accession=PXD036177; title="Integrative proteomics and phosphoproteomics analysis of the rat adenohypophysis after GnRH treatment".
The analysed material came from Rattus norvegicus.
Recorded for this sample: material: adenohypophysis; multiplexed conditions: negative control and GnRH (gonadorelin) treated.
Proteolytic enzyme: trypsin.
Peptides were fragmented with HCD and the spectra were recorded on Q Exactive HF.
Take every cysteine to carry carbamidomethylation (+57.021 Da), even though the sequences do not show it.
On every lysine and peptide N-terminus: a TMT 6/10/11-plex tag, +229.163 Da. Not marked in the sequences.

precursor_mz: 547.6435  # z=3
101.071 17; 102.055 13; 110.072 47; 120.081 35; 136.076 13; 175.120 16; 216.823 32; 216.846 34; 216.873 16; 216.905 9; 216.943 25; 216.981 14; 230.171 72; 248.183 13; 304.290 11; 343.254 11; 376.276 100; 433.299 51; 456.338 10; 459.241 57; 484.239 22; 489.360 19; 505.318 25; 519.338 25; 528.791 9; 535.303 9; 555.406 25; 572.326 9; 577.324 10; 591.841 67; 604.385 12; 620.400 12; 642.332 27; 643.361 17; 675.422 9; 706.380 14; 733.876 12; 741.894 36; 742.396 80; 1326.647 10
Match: NDIAINELMK with a sodium ion in place of a proton (+21.982 Da) (unlocalised)
Estimated confidence: good
Alternatives: nothing close
Taxon: Rattus norvegicus
Explained peaks:
230.171: cleaved tag
376.276: y1
459.241: b2
535.303: y7(2+)
572.326: b3
591.841: y8(2+)
620.400: y3
643.361: b4